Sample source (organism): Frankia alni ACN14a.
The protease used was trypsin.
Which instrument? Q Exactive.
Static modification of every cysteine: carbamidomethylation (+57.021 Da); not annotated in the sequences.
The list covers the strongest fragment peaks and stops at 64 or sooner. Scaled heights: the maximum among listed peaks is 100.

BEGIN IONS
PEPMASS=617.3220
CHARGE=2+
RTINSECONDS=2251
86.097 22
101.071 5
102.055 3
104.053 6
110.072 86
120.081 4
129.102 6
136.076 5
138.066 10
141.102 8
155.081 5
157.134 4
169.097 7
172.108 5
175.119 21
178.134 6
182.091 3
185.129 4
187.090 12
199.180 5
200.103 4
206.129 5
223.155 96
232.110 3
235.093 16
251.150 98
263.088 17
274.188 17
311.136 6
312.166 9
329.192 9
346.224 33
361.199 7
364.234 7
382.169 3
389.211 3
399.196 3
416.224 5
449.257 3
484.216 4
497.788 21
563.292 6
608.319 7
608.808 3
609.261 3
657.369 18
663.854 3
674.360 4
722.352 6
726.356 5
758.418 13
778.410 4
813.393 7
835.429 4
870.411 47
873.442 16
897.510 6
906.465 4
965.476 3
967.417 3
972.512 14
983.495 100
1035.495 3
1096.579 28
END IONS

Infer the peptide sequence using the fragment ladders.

The 2+ precursor at m/z 617.3220 corresponds to a neutral mass of 1232.629 Da.

Reading from the C-terminal end, the y series starts at water plus a proton (19.018):
y1 175.119: +156.101 = R
y3 329.192: +154.073 = possibly G + P (order not shown)
y4 416.224: +87.032 = S
y5 563.292: +147.068 = F
y6 726.356: +163.064 = Y
y7 813.393: +87.037 = S
y8 870.411: +57.018 = G
y9 983.495: +113.084 = L/I
y10 1096.579: +113.084 = L/I
Whole peptide (MH+) minus the last y ion: 137.06 = H

b fragments, read from the N-terminus, starting with one proton (1.007):
b2 251.150: +250.143 = possibly H + L/I (order not shown)
b3 364.234: +113.084 = L/I

Combined: HLLGSYFS(154.073 Da)R. These steps give only the mass of each gap. Leu and Ile weigh the same, so both are written L.

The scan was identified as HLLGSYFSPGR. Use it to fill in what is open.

The gap of 154.073 is PG, calculated 154.074.
The whole peptide comes to 1232.630 Da, against 1232.629 measured.

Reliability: very high
Fragment ions:
* 983.495 = y9
* 251.150 = b2
* 223.155 = a2
* 110.072 = immonium H
* 870.411 = y8
* 346.224 = b3-H2O
* 1096.579 = y10
* 86.097 = immonium L/I
* 175.119 = y1
* 312.166 = y3-NH3
* 329.192 = y3
* 364.234 = b3
* 608.319 = p-H2O 2+
* 813.393 = y7
* 563.292 = y5
* 726.356 = y6
* 136.076 = immonium Y
* 416.224 = y4
* 155.081 = PG internal
* 120.081 = immonium F
* 608.808 = p-NH3 2+
* 965.476 = y9-H2O
* 399.196 = y4-NH3